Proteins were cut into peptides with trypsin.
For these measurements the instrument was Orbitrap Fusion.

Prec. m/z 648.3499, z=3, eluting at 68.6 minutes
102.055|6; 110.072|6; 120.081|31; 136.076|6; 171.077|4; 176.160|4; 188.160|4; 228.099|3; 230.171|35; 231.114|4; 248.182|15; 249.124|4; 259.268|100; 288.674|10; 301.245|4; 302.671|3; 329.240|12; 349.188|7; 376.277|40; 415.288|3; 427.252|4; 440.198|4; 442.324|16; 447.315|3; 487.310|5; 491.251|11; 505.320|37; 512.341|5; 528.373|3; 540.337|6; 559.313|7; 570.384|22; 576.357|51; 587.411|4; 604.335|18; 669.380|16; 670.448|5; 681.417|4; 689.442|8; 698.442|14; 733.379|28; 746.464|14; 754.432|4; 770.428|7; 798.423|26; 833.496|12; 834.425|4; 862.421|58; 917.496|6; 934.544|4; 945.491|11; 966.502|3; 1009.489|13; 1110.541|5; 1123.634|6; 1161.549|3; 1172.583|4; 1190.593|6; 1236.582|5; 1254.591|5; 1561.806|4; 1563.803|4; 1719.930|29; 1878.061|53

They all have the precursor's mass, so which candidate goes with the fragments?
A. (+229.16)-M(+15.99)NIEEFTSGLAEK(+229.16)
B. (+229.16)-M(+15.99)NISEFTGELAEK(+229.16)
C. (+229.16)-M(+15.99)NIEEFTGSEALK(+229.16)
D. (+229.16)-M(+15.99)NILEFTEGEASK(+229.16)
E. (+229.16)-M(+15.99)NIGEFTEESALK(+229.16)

A - (+229.16)-M(+15.99)NIEEFTSGLAEK(+229.16).

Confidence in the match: highly likely
Fragment ions:
- 102.055: imm. E
- 120.081: imm. F
- 230.171: intact tag
- 231.114: FT-H2O internal
- 249.124: FT internal
- 376.277: y1+
- 427.252: b2-CH4SO+
- 487.310: y2-H2O+
- 491.251: b2+
- 505.320: y2+
- 540.337: b3-CH4SO+
- 576.357: y3+
- 604.335: b3+
- 669.380: b4-CH4SO+
- 689.442: y4+
- 733.379: b4+
- 746.464: y5+
- 798.423: b5-CH4SO+
- 833.496: y6+
- 834.425: a5+
- 862.421: b5+
- 934.544: y7+
- 945.491: b6-CH4SO+
- 1009.489: b6+
- 1110.541: b7+
- 1190.593: b9-CH4SO+
- 1236.582: b9-H2O+
- 1254.591: b9+